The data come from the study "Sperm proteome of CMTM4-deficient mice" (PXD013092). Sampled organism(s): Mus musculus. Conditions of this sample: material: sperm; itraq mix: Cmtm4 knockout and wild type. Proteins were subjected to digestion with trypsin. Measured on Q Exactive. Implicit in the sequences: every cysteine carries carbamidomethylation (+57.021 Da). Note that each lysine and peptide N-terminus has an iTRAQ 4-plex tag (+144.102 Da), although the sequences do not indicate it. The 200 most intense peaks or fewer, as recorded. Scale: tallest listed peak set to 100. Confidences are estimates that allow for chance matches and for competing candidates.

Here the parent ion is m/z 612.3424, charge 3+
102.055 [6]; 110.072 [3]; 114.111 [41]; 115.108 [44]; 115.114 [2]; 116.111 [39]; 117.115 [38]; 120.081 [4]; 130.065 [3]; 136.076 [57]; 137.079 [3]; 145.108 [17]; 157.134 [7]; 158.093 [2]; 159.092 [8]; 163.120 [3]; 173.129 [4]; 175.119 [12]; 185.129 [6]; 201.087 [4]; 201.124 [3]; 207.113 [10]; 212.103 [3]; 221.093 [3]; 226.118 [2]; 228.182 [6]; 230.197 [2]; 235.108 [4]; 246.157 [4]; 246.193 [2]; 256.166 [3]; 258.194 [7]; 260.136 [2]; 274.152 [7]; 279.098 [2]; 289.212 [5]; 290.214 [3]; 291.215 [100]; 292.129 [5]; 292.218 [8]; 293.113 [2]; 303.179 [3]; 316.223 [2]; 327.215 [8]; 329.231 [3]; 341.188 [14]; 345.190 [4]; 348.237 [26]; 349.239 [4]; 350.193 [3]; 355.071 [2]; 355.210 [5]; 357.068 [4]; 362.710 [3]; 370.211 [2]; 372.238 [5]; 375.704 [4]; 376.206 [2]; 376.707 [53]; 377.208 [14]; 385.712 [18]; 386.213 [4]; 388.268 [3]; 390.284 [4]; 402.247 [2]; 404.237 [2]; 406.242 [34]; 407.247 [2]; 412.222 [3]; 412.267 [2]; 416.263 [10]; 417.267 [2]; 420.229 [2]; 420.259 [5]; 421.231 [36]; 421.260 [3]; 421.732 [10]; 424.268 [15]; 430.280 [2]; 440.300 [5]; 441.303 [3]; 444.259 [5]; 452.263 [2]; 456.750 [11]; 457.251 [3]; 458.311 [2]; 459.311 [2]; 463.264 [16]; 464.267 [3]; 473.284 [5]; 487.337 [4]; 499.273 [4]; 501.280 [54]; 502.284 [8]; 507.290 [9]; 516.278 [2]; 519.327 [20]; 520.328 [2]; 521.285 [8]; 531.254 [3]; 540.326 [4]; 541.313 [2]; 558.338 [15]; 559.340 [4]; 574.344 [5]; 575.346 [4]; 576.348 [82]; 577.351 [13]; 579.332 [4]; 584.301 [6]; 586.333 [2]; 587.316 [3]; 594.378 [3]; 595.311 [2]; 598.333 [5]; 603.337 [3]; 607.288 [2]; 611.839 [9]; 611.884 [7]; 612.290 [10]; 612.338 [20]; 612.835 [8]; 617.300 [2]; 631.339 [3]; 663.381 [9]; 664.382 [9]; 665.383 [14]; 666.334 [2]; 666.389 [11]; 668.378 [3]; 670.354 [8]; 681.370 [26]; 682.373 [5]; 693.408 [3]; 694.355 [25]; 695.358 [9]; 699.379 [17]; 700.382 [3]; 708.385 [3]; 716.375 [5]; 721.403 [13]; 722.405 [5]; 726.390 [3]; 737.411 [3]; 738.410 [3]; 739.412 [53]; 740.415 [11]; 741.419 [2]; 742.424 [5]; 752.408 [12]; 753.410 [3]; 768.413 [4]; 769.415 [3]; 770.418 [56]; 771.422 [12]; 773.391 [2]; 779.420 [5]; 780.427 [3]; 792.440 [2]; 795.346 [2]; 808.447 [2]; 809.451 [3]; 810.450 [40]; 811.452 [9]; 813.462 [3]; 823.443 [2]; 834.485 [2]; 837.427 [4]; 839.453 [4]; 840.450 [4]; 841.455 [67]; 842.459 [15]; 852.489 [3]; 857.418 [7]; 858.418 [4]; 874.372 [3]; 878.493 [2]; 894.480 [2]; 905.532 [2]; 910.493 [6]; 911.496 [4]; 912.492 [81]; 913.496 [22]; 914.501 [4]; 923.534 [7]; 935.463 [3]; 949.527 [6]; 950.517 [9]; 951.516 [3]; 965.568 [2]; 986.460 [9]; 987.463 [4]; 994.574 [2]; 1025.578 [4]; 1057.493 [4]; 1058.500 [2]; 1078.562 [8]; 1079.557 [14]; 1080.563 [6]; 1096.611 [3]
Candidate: INEPTAAALAYGLDK (0.50); else INEPTAAAIAYGLDK (0.50)
These differ only by I and L, which have the same mass.
Labelled peaks (first sequence):
ion	m/z
E immonium	102.055
reporter	114.111
reporter	115.108
reporter	115.114
reporter	116.111
reporter	117.115
Y immonium	136.076
Y immonium+i	137.079
tag ion	145.108
int. AL-CO	157.134
int. AL	185.129
int. AY-CO	207.113
int. YG	221.093
a1	230.197
int. AY	235.108
int. AAL	256.166
b1	258.194
y1	291.215
int. AYG	292.129
y1+i	292.218
b2-NH3	355.210
y5^2	370.211
b2	372.238
y2	406.242
y2+i	407.247
int. PTAAA	412.222
a3	473.284
b3	501.280
b3+i	502.284
y3	519.327
y3+i	520.328
y4-H2O	558.338
y4-H2O+i	559.340
y4	576.348
y4+i	577.351
b4	598.333
b5-H2O	681.370
b5-H2O+i	682.373
b5	699.379
b5+i	700.382
y5-H2O	721.403
y5-H2O+i	722.405
y5	739.412
y5+i	740.415
y5+2i	741.419
a6	742.424
b6-H2O	752.408
b6-H2O+i	753.410
b6	770.418
b6+i	771.422
y6-H2O	792.440
y6	810.450
y6+i	811.452
a7	813.462
b7-H2O	823.443
b7	841.455
b7+i	842.459
b8-H2O	894.480
b8	912.492
b8+i	913.496
b8+2i	914.501
y7	923.534
y8	994.574
b9	1025.578
b10	1096.611